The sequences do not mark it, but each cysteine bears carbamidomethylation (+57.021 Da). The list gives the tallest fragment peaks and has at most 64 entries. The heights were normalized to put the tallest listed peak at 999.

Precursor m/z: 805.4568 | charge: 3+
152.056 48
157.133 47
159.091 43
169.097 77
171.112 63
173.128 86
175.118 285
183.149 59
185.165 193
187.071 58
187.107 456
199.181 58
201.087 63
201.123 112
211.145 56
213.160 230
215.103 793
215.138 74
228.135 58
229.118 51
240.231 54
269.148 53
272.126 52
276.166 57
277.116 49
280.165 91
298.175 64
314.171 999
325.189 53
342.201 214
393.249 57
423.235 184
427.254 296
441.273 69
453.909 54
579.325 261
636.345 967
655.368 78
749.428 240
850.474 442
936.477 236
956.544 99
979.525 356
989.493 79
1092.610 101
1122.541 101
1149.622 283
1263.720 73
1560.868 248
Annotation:
- y1, 175.118
- y2, 276.166
- y3, 423.235
- y5, 579.325
- y6, 636.345
- y7, 749.428
- y8, 850.474
- y9, 979.525
- y10, 1092.610
- y11, 1149.622
- b2, 215.103
- b3, 314.171
- b4, 427.254
- b6, 655.368
- a2, 187.107
- internal LG, 171.112
- internal VT-CO, 173.128
- internal PL-CO, 183.149
- internal VL-CO, 185.165
- internal VT, 201.123
- internal PL, 211.145
- internal VL, 213.160
- internal TL, 215.138
- internal LGG, 228.135
- internal LD, 229.118
- internal VTP-H2O, 280.165
- internal VTP, 298.175
- internal LLD, 342.201
- internal VLLD, 441.273
Candidate: DVVLLDVTPLSLGIETLGGVFTR (0.99)
Modifications: none; Elemental formula: C110H184N26O34; Calculated monoisotopic mass: 2413.3468 Da; Mass error: +0.7 ppm; Intensity explained: 82%; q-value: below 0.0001; Protein match: Chaperone protein DnaK (dnaK, Q5LWJ6)

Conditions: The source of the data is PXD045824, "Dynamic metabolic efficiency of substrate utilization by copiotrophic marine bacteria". The study covers Alteromonas macleodii and Ruegeria pomeroyi DSS-3. Sample conditions: strain: DSS-3; material: cells; medium: glucose + acetate. Proteolytic enzyme: trypsin. Data were collected on Orbitrap Fusion.